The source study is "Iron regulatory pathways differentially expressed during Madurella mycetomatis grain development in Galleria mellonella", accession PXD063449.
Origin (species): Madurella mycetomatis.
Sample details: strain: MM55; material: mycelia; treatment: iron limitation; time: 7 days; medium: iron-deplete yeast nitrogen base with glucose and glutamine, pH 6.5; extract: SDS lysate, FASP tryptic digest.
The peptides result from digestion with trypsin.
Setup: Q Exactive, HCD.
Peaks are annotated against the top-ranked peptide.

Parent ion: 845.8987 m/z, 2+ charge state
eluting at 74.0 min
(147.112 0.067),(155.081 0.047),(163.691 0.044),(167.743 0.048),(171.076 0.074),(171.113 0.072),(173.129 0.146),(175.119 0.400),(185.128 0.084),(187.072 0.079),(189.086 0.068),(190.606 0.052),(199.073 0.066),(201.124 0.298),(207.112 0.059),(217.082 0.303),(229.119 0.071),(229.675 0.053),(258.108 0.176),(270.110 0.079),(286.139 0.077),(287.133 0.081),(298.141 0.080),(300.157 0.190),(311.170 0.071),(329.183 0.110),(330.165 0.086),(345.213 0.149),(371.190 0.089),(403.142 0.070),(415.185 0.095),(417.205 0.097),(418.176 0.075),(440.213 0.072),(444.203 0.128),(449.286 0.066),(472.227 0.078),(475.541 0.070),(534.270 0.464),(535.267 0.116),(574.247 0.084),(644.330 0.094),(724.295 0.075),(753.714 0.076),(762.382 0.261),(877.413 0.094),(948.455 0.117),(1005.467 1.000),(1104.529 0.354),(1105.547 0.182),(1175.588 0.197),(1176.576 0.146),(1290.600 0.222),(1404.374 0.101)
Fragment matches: y1 at 175.119; y4 at 534.270; y6 at 762.382; y7 at 877.413; y8 at 948.455; y9 at 1005.467; y10 at 1104.529; y12 at 1290.600; b2 at 217.082; b3 at 330.165; y2-NH3 at 287.133; y3-NH3 at 418.176; b2-H2O at 199.073; a2 at 189.086; int. AV at 171.113; int. LA at 185.128; int. AD at 187.072; int. DL-CO at 201.124; int. DL at 229.119; int. ADA at 258.108; int. DAV at 286.139; int. DLA at 300.157; int. LADA at 371.190; int. DLAD at 415.185
Top hit: TDLADAVGADLDVMER
Match confidence: 99%
Modifications: none
Formula: C69H115N19O28S
Mass error: -3.0 ppm
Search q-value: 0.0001
Organism: Madurella mycetomatis
Measured neutral mass: 1689.783 Da
Order not shown by the fragments: T1-D2, D5-A6, L11-D12, V13-E15